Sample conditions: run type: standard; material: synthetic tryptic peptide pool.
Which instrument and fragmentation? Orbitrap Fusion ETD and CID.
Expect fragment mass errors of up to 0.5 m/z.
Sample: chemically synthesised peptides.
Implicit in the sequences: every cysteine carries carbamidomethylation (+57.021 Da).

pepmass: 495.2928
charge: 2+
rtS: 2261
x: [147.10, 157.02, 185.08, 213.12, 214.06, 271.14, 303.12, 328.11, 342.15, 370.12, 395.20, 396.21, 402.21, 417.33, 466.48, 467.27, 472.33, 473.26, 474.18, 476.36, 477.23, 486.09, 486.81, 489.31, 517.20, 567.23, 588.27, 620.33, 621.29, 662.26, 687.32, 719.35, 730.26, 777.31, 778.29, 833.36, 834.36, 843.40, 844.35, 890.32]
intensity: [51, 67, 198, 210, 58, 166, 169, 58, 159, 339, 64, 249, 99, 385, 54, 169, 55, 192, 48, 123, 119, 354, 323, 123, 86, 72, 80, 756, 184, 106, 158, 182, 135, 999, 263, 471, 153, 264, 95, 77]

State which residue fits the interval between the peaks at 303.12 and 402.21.
The separation is 99.09, consistent with valine (V) at residue mass 99.07.

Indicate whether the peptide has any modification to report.
Negative.

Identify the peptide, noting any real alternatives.
  GVNVFAVGVK [secure, 99%]

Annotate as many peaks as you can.
* 147.10 = y1
* 303.12 = y3
* 402.21 = y4
* 473.26 = y5
* 620.33 = y6
* 719.35 = y7
* 833.36 = y8
* 417.33 = y8++
* 157.02 = b2
* 271.14 = b3
* 370.12 = b4
* 517.20 = b5
* 588.27 = b6
* 687.32 = b7
* 843.40 = b9
* 342.15 = a4
* 486.09 = prec-H2O++
* 474.18 = y5 iso1
* 621.29 = y6 iso1
* 834.36 = y8 iso1
* 844.35 = b9 iso1